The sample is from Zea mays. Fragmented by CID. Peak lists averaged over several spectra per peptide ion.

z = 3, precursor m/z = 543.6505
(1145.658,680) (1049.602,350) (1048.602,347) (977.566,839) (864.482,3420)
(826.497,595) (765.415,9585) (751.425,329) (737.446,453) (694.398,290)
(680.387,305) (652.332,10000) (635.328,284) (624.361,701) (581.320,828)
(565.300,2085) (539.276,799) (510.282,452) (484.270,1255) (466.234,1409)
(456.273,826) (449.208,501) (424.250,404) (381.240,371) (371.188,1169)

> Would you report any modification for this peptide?
None to report.

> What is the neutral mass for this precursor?
1627.930 Da. Working: subtract the proton mass 1.00728 from the m/z, then multiply by 3.

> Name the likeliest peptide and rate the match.
- LAADLPALVLSVQYR, near certain, 99%

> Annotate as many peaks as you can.
m/z 371.188: b4
m/z 381.240: int. PALV
m/z 449.208: y3-NH3
m/z 456.273: a5
m/z 466.234: y3
m/z 484.270: b5
m/z 565.300: y4
m/z 581.320: b6
m/z 652.332: y5
m/z 765.415: y6
m/z 864.482: y7
m/z 1048.602: y9
m/z 1049.602: y9 13C
m/z 1145.658: y10

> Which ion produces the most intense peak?
That peak, m/z 652.332, is y5: the last 5 residues (SVQYR), charge 1+.

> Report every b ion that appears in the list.
b4, b5 and b6.

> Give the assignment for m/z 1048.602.
The ion y9 gives the peak at m/z 1048.602; it corresponds to the last 9 residues (ALVLSVQYR), charge 1+.

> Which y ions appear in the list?
y3, y4, y5, y6, y7, y9 and y10.